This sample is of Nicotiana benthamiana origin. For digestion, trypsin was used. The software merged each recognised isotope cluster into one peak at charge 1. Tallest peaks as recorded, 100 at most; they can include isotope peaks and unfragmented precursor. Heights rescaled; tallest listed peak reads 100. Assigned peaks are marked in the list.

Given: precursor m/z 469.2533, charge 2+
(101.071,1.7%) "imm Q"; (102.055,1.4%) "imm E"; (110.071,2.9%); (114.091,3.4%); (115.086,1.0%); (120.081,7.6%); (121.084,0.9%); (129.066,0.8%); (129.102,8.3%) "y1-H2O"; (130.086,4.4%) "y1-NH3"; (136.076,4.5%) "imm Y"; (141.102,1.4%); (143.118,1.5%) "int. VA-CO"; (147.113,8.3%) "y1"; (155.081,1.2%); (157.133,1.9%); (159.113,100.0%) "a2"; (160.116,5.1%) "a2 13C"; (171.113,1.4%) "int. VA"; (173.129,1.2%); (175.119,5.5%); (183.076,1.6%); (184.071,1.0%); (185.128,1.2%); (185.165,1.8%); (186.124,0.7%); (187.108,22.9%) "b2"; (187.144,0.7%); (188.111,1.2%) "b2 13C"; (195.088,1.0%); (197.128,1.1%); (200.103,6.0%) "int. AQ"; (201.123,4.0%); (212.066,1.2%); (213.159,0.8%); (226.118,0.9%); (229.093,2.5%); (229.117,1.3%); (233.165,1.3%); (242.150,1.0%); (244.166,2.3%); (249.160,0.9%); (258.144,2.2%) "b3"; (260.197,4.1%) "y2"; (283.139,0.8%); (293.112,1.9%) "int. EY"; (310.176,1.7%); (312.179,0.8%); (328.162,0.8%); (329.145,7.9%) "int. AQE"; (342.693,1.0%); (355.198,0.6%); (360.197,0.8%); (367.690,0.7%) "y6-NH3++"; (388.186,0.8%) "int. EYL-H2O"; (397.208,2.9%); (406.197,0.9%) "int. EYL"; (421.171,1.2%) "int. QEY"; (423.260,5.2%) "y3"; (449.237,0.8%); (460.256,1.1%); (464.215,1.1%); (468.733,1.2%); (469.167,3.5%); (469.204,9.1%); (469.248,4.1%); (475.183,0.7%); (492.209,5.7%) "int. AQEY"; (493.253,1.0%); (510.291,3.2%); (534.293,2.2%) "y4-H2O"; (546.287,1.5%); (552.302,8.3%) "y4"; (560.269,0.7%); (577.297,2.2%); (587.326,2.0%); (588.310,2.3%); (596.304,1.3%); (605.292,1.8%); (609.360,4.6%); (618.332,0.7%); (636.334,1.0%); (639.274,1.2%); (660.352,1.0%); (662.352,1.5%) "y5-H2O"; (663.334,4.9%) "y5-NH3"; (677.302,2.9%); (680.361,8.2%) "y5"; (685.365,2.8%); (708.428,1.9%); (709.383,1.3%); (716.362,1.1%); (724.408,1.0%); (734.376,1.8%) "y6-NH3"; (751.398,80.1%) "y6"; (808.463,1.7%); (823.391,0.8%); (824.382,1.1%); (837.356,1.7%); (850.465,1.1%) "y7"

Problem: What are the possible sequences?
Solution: SVAQEYLK
Match probability: 0.99

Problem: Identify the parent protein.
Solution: Nuclear matrix constituent protein 1-like protein isoform X1 (LOC104233303, A0A1U7X2D8, Nicotiana sylvestris), residues 766 to 773; it is shared, with other genes numbering 1.

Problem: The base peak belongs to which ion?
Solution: Ion: a2. m/z: 159.113. Corresponds to the first 2 residues (SV), charge 1+, minus CO.